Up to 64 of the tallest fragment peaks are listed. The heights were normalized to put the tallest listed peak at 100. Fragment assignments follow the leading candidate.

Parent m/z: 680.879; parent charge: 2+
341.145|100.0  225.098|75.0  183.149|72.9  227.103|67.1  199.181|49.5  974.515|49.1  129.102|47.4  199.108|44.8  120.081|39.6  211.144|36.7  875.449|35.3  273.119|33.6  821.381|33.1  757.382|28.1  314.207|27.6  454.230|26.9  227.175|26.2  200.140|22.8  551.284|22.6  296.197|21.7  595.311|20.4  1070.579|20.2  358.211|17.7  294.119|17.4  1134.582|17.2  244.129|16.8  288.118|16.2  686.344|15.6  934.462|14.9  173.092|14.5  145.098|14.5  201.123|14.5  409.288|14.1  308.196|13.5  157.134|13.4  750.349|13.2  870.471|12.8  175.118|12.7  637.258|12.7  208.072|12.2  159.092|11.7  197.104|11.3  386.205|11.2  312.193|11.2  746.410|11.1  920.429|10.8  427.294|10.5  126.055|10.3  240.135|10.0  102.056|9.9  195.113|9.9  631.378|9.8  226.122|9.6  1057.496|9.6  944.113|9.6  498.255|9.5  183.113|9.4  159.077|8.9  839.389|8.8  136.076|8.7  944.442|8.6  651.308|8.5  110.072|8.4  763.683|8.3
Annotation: 175.118: y1 +R; 637.258: y5; 750.349: y6 +I; 821.381: y7 +A; 934.462: y8 +I; 1134.582: y10 +SL; 227.175: b2 +LI; 314.207: b3 +S; 427.294: b4 +L; 686.344: y6-CH4SO; 757.382: y7-CH4SO; 870.471: y8-CH4SO; 1070.579: y10-CH4SO; 296.197: b3-H2O; 199.181: a2; 102.056: E immonium
Proposed peptide: LISLIAIEEGM(ox)R
Confidence: confident, 99%
Mods: oxidation on M11
Chemical formula: C59H105N15O19S
Calculated mass: 1359.7432 Da
Share of listed intensity explained: 23%
Bond coverage: 7 of 11
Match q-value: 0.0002
Residues whose order the peaks leave open: E8-M11

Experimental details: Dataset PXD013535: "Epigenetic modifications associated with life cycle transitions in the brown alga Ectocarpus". The sample originates from Ectocarpus siliculosus. Peptides were produced with trypsin as the protease. Data were collected with HCD fragmentation on Q Exactive HF-X.